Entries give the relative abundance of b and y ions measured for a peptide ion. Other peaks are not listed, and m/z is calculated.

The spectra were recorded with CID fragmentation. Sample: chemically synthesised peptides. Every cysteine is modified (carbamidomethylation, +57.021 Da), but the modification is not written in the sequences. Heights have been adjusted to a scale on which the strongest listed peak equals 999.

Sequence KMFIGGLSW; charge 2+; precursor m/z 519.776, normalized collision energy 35
205.097	482	y1+
260.143	85	b2+
289.162	1	b5++
292.129	889	y2+
317.673	2	b6++
374.215	14	b7++
405.213	60	y3+
407.211	219	b3+
417.731	41	b8++
462.235	71	y4+
520.295	4	b4+
577.317	116	b5+
632.340	280	y6+
634.338	74	b6+
747.422	999	b7+
779.409	120	y7+
834.454	991	b8+
910.449	7	y8+

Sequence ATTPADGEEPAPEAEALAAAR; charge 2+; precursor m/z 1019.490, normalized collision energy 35
317.193	10	y3+
371.193	2	b4+
388.230	25	y4+
442.230	8	b5+
499.767	3	y10++
501.314	19	y5+
535.285	5	y11++
557.257	27	b6+
572.352	38	y6+
583.812	4	y12++
614.278	4	b7+
648.333	2	y13++
701.394	26	y7+
712.854	1	y14++
741.365	2	y15++
743.321	34	b8+
772.431	39	y8+
798.879	19	y16++
834.397	5	y17++
872.363	159	b9+
882.924	908	y18++
901.474	7	y9+
933.447	211	y19++
969.416	8	b10+
983.971	6	y20++
998.527	275	y10+
1040.453	60	b11+
1069.564	28	y11+
1137.506	3	b12+
1166.616	999	y12+
1266.548	21	b13+
1295.659	231	y13+
1337.586	12	b14+
1424.702	41	y14+
1466.628	22	b15+
1481.723	231	y15+
1537.665	18	b16+
1596.750	81	y16+
1650.749	32	b17+
1667.787	9	y17+
1721.786	34	b18+
1764.840	24	y18+
1792.824	21	b19+
1863.861	24	b20+
1865.888	1	y19+
1966.935	1	y20+

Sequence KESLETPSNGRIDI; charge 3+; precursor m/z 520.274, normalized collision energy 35
173.092	1	b3++
247.129	34	y2+
258.145	14	b2+
287.171	1	y5++
294.155	9	b5++
344.193	100	y6++
344.679	100	b6++
345.177	32	b3+
360.213	14	y3+
387.709	2	y7++
393.206	31	b7++
436.235	999	y8++
436.722	999	b8++
458.261	30	b4+
486.759	195	y9++
493.743	57	b9++
516.314	6	y4+
551.280	22	y10++
573.336	120	y5+
587.304	224	b5+
600.304	49	b11++
607.822	11	y11++
651.338	17	y12++
656.846	171	b12++
687.378	148	y6+
688.351	606	b6+
714.360	468	b13++
774.410	87	y7+
785.404	20	b7+
871.463	76	y8+
872.436	56	b8+
972.511	1	y9+
986.479	1	b9+

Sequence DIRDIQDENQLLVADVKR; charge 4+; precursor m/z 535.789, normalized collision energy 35
173.108	1	y4+++
175.119	6	y1+
193.113	1	b3++
201.645	133	y3++
229.810	54	y6+++
250.627	22	b4++
259.158	4	y4++
267.504	1	y7+++
294.677	20	y5++
303.214	6	y2+
344.211	1	y6++
385.219	22	b3+
402.282	25	y3+
428.914	159	y11+++
467.256	4	y12+++
500.246	120	b4+
517.309	21	y4+
521.324	58	y9++
550.254	30	b9++
578.346	352	y10++
588.346	40	y5+
613.330	225	b5+
642.867	184	y11++
656.013	1	b17+++
670.826	52	b11++
675.708	3	y17+++
687.415	31	y6+
700.381	999	y12++
727.368	13	b12++
741.389	107	b6+
764.410	115	y13++
776.902	6	b13++
800.499	13	y7+
812.420	4	b14++
856.416	42	b7+
869.934	3	b15++
878.465	1	y15++
913.583	4	y8+
919.468	1	b16++
956.516	1	y16++
983.516	1	b17++
985.458	20	b8+
1041.641	1	y9+
1099.501	3	b9+
1155.684	1	y10+
1227.560	1	b10+
1340.644	1	b11+

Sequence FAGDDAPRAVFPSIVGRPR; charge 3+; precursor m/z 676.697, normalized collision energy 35
219.113	96	b2+
243.151	27	y4++
272.172	168	y2+
276.134	31	b3+
292.685	106	y5++
349.227	121	y6++
391.161	60	b4+
392.743	27	y7++
415.693	27	b8++
428.273	142	y3+
441.269	869	y8++
451.212	86	b9++
485.294	721	y4+
500.746	59	b10++
506.188	153	b5+
514.804	269	y9++
564.338	71	y10++
574.280	75	b11++
577.225	64	b6+
584.363	709	y5+
599.856	191	y11++
622.807	106	b12++
697.447	216	y6+
722.865	29	b14++
726.433	397	y13++
761.952	517	y14++
772.399	33	b15++
784.479	269	y7+
800.910	30	b16++
819.465	538	y15++
830.379	76	b8+
876.979	147	y16++
878.960	367	b17++
881.532	440	y8+
901.416	85	b9+
905.490	999	y17++
927.487	213	b18++
941.008	380	y18++
1000.485	442	b10+
1028.600	71	y9+
1127.668	10	y10+
1147.553	609	b11+
1198.705	13	y11+
1244.606	2	b12+
1331.638	65	b13+
1354.807	2	y12+
1444.722	41	b14+
1543.790	9	b15+
1600.812	7	b16+
1637.923	1	y15+

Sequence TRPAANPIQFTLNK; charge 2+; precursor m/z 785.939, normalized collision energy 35
258.156	158	b2+
261.156	216	y2+
354.693	104	b7++
355.209	39	b3+
374.240	166	y3+
411.235	52	b8++
426.246	41	b4+
432.253	10	y7++
475.264	388	b9++
475.287	388	y4+
497.283	148	b5+
548.799	180	b10++
573.319	27	y10++
599.322	197	b11++
608.838	10	y11++
611.326	838	b6+
622.356	411	y5+
655.864	144	b12++
657.364	148	y12++
708.379	57	b7+
712.886	131	b13++
735.415	32	y13++
750.414	256	y6+
821.463	887	b8+
863.499	30	y7+
949.521	999	b9+
960.551	410	y8+
1074.594	99	y9+
1096.590	530	b10+
1145.631	64	y10+
1197.637	378	b11+
1216.668	12	y11+
1310.722	659	b12+
1313.721	661	y12+
1424.765	238	b13+

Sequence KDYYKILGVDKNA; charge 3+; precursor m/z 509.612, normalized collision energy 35
204.098	33	y2+
204.100	33	b3++
224.114	2	y4++
244.129	55	b2+
273.648	6	y5++
302.158	2	y6++
332.193	39	y3+
349.679	15	b5++
358.701	83	y7++
406.221	133	b6++
407.193	32	b3+
415.243	50	y8++
447.220	115	y4+
462.763	144	b7++
479.290	28	y9++
491.274	136	b8++
540.808	39	b9++
546.288	75	y5+
560.822	30	y10++
570.256	78	b4+
598.322	67	b10++
603.310	465	y6+
642.353	249	y11++
662.369	174	b11++
698.351	168	b5+
699.867	999	y12++
716.394	221	y7+
719.390	74	b12++
811.435	73	b6+
829.478	39	y8+
924.519	9	b7+
957.573	7	y9+
981.540	2	b8+
1080.609	11	b9+
1120.636	1	y10+
1195.636	18	b10+

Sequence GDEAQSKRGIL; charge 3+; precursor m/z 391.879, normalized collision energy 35
132.102	84	y1+
173.056	535	b2+
245.186	21	y2+
293.705	20	y5++
302.098	76	b3+
302.207	76	y3+
337.221	176	y6++
373.135	473	b4+
401.251	401	y7++
458.309	22	y4+
465.225	3	b9++
501.194	999	b5+
501.291	999	y9++
558.804	25	y10++
586.404	7	y5+
588.226	14	b6+
673.436	6	y6+
872.422	1	b8+
872.531	1	y8+

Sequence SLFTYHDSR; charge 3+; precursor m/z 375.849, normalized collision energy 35
175.119	2	y1+
189.093	1	y3++
201.123	90	b2+
257.622	2	y4++
262.151	21	y2+
339.154	10	y5++
348.192	8	b3+
389.678	34	y6++
432.698	1	b7++
449.239	2	b4+
463.212	999	y7++
476.214	1	b8++
514.237	2	y4+
519.754	10	y8++
612.303	1	b5+
677.300	3	y5+

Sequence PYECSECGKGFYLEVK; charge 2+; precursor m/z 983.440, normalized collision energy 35
375.224	82	y3+
390.166	213	b3+
488.308	175	y4+
492.282	6	y8++
550.197	224	b4+
556.213	10	b9++
584.724	9	b10++
637.229	95	b5+
651.371	310	y5+
658.258	27	b11++
708.845	33	y12++
739.789	47	b12++
766.271	285	b6+
788.860	467	y13++
796.331	145	b13++
798.440	168	y6+
853.382	854	y14++
855.461	999	y7+
860.853	543	b14++
910.387	588	b15++
926.302	301	b7+
934.913	391	y15++
1040.578	407	y9+
1111.418	565	b9+
1168.440	125	b10+
1200.608	596	y10+
1315.508	340	b11+
1329.651	204	y11+
1416.683	334	y12+
1478.572	301	b12+
1576.713	215	y13+
1591.656	306	b13+
1705.756	89	y14+
1720.698	541	b14+
1819.767	72	b15+
1868.819	3	y15+

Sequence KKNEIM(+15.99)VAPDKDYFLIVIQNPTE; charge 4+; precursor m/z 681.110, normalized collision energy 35
205.127	2	b5+++
249.108	41	y2+
254.139	3	b6+++
257.197	3	b2+
287.162	1	b7+++
307.187	4	b5++
310.841	17	b8+++
343.192	8	b9+++
346.161	248	y3+
371.240	5	b3+
380.705	13	b6++
424.232	27	b11+++
430.239	26	b7++
460.204	195	y4+
462.575	16	b12+++
465.758	194	b8++
500.283	9	b4+
514.284	10	b9++
565.952	118	b14+++
588.262	235	y5+
613.367	51	b5+
635.845	150	b11++
674.364	27	b17+++
693.358	54	b12++
701.346	328	y6+
712.059	716	b18+++
754.745	669	b19+++
760.402	35	b6+
774.890	24	b13++
790.422	69	y13++
800.415	282	y7+
847.935	22	y14++
848.424	127	b14++
858.793	999	b22+++
859.471	999	b7+
865.112	62	y22+++
896.462	57	y15++
904.966	627	b15++
913.499	62	y8+
930.508	41	b8+
961.508	768	b16++
981.515	8	y17++
1011.042	428	b17++
1026.583	13	y9+
1027.560	9	b9+
1055.032	5	y18++
1067.584	92	b18++
1111.574	1	y19++
1131.614	26	b19++
1142.587	6	b10+
1173.651	3	y10+
1188.635	21	b20++
1270.682	1	b11+
1297.165	1	y22++
1336.715	1	y11+
1548.773	1	b13+

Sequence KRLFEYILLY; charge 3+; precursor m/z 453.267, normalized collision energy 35
143.105	1	b2++
182.081	107	y1+
273.182	1	b4++
285.203	1	b2+
295.165	19	y2+
337.703	1	b5++
398.287	1	b3+
408.249	1	y3+
419.235	1	b6++
475.777	6	b7++
521.333	1	y4+
532.319	62	b8++
545.356	1	b4+
588.861	999	b9++
615.350	1	y9++
674.398	1	b5+
684.397	1	y5+
837.462	1	b6+
950.546	1	b7+
960.508	1	y7+
1063.630	2	b8+